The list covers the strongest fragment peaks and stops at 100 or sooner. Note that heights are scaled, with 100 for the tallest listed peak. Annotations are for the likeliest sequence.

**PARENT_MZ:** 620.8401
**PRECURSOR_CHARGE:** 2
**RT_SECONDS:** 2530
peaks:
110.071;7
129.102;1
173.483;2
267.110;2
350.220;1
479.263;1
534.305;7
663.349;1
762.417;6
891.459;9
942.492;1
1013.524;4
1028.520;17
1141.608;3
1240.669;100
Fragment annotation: [(534.305, "y4+"), (663.349, "y5+ +E"), (762.417, "y6+ +V"), (891.459, "y7+ +E"), (1028.520, "y8+ +H"), (1141.608, "y9+ +L"), (350.220, "b3+ +VLH"), (479.263, "b4+ +E"), (1240.669, "precursor+"), (110.071, "imm(H)")]
Interpretation: VLHEVEPRYV (prob. 99%)
Modifications: none | Calculated mass: 1239.6612 Da | Matched intensity: 94% | Bonds covered: 6 of 9 | Protein match: DNA repair endonuclease XPF (ERCC4, Q92889) | Protein positions: 569-578 | Species: Homo sapiens | Neutral mass: 1239.666 Da | Order taken from the database: P7-V10

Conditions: Sample origin: Homo sapiens. Sample details: run type: fraction series; strain: SK-N-MC expressing HLA-A*02:01; material: cells; health: Ewing sarcoma; treatment: untreated; extract: HLA class I peptides (bb7.2 immunoprecipitation); fraction: 7. No protease was used to prepare these peptides. Instrument = Orbitrap Fusion.